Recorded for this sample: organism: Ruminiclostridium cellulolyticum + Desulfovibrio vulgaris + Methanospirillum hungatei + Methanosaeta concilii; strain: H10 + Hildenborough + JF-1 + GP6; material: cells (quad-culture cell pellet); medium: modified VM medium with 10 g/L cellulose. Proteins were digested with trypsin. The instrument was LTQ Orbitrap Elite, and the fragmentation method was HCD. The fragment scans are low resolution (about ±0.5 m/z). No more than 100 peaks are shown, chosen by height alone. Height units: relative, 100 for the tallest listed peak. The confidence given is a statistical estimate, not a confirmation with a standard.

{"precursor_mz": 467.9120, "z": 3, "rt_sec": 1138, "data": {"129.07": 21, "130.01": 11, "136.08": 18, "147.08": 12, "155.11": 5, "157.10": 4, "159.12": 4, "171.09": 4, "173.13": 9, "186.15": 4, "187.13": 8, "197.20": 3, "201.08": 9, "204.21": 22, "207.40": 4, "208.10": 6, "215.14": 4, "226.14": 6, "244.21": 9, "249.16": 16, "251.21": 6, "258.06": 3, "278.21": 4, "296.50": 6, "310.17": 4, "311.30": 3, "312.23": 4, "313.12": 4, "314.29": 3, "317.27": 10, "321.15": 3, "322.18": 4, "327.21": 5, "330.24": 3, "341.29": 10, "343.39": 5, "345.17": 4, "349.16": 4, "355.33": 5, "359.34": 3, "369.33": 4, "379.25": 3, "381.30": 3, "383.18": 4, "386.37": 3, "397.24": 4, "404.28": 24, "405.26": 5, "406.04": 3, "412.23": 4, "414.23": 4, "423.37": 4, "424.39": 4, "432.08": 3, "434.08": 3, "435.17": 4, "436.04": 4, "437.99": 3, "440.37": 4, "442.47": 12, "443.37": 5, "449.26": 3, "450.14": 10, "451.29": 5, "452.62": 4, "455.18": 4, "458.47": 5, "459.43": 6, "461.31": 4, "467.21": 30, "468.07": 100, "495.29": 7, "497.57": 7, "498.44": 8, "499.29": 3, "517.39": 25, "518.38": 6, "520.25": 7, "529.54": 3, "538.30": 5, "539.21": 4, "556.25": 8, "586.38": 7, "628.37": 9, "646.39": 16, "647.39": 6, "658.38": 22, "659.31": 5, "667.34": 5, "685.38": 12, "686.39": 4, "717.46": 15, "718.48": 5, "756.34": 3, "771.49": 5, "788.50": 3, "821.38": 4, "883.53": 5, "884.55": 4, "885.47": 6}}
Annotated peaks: y1 = 147.08, y2 = 204.21, y3 = 317.27, y4 = 404.28, y5 = 517.39, y6 = 646.39, y7 = 717.46, y7++ = 359.34, y11++ = 529.54, b2 = 244.21, b3 = 345.17, b3++ = 173.13, b6 = 556.25, b7 = 685.38, b7++ = 343.39, b8 = 756.34, b9 = 885.47, b13++ = 628.37, y2-H2O = 186.15, b2-H2O = 226.14, b3-H2O = 327.21, b6-H2O = 538.30, y4 isotope = 405.26, y5 isotope = 518.38, y6 isotope = 647.39, b7 isotope = 686.39, y7 isotope = 718.48
Likeliest peptide: DKTPGGEAEISIGK [confident, 99%]
Calculated monoisotopic mass: 1400.7147 Da
Precursor mass error: -0.4 ppm
Share of listed intensity explained: 31%
Bond coverage: 10 of 13
Source protein: Cellulosome anchoring protein cohesin region (Ccel_0733, B8I7V5)
Protein positions: 85-98
Taxon: Ruminiclostridium cellulolyticum
Precursor neutral mass: 1400.714 Da